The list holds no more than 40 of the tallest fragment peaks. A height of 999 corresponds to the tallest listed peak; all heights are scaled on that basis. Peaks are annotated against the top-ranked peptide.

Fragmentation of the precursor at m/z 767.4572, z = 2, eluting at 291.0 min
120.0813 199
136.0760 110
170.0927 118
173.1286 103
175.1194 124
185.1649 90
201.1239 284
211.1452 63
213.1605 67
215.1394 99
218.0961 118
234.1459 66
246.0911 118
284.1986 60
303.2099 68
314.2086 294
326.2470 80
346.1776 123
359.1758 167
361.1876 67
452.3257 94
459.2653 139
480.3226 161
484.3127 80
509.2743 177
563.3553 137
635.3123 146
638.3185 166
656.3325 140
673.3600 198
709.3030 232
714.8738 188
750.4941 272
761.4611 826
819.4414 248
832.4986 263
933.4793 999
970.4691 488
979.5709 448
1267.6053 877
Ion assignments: y5 563.36; y7 +PT 761.46; y8 +A 832.50; y9 +F 979.57; b2 +SL 201.12; b3 +L 314.21; b5 +VA 484.31; a2 173.13; int LVA 284.20; int LLV 326.25; int PTF 346.18; int AAFA 361.19; int PTFI 459.27; imm. F 120.08
Likeliest peptide: SLLVAAFAPTFIVGK (prob. 99%)
PTMs: none; Molecular formula: C75H120N16O18; Calculated monoisotopic mass: 1532.8967 Da; Precursor mass error: +2.1 ppm; Matched intensity: 36%; Bond coverage: 7 of 14; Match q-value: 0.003; Stretches of unproven order: S1-L2, V4-A5, P9-T10, F11-K15

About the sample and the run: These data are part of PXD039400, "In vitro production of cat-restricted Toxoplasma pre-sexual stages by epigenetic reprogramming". Organisms in this study: Homo sapiens and Toxoplasma gondii RH. Experimental condition: strain: RH AP2XII-1 mAID / AP2XI-2 mAID; material: infected human foreskin fibroblast cells; genotype: AP2XII-1 and AP2XI-2 conditional double knockdown (auxin-inducible degron); treatment: indole-3-acetic acid (AP2 depletion); time: 48 h; medium: DMEM with 10% fetal bovine serum. Enzyme: trypsin. Acquisition instrument: Q Exactive HF.